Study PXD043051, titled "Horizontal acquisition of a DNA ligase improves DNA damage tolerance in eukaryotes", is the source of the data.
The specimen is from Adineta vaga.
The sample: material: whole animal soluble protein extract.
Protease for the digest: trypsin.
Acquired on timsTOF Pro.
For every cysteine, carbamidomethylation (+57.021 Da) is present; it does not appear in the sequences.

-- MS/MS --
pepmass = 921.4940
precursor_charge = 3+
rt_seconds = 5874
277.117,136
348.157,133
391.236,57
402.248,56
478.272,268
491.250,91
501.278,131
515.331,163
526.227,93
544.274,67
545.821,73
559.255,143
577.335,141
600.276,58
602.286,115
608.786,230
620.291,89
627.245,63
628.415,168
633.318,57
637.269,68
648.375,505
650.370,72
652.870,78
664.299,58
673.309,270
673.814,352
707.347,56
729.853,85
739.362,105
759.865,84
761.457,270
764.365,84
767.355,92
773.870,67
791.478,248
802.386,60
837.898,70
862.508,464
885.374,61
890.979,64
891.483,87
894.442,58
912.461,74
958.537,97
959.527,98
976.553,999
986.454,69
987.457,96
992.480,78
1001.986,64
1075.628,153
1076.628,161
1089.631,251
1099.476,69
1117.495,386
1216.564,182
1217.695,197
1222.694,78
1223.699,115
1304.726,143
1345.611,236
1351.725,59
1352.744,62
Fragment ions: y3 +LMK = 391.236; y4 +S = 478.272; y5 +V = 577.335; y6 +A = 648.375; y7 +L = 761.457; y8 +T = 862.508; y9 +N = 976.553; y10 +L = 1089.631; y12 +GA = 1217.695; y13 +S = 1304.726; y13^2+ = 652.870; b2 +FE = 277.117; b3 +A = 348.157; b6 +LAT = 633.318; b9 +HDT = 986.454; b10 +M = 1117.495; b10^2+ = 559.255; b11 +V = 1216.564; b11^2+ = 608.786; b12 +E = 1345.611; b12^2+ = 673.309; b13^2+ +L = 729.853; y9-18 = 958.537; y9-17 = 959.527; b10-18 = 1099.476; b12-18^2+ = 664.299; b14-18^2+ = 764.365; b19-18^2+ = 992.480; b12^2+ iso1 = 673.814
Peptide candidates:
* FEALATHDTMVELSGALNTLAVSLMK: 90%
Modifications: none; Chemical formula: C121H200N30O39S2; Bonds covered: 17 of 25; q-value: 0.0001